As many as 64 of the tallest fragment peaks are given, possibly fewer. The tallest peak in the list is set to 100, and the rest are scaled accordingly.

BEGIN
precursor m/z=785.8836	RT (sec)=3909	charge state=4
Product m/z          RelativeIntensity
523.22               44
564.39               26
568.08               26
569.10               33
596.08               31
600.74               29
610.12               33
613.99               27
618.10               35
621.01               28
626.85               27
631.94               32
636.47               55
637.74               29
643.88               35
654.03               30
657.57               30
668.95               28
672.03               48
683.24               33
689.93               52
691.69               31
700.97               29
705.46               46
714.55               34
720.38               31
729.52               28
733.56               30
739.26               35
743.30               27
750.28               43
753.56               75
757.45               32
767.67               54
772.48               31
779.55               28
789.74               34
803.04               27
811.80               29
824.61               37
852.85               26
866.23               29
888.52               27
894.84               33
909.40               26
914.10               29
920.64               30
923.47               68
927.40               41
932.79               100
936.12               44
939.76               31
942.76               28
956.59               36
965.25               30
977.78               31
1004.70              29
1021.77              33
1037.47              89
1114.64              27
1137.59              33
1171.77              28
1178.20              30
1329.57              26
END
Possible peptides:
- HGAGAEISTVNPEQYSKRFNEFMSNILT	0.90
Modified residues: none | Calculated monoisotopic mass: 3139.5033 Da | Intensity explained: 19% | Backbone bonds with an ion: 7 of 27 | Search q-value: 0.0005 | Neutral mass: 3139.505 Da | Order taken from the database: H1-E6, S8-V10, Q14-N25, I26-T28
Matched peaks: 523.22 b6, 568.08 b12^2+, 626.85 y15^3+, 636.47 b7, 923.47 b10, 932.79 b25^3+, 939.76 y15^2+, 1037.47 b11

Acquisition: organism=Pogona vitticeps. Proteolytic enzyme: trypsin. Mass spectrometer used: Orbitrap Fusion Lumos. Fragment masses are of low resolution, good to about 0.5 m/z.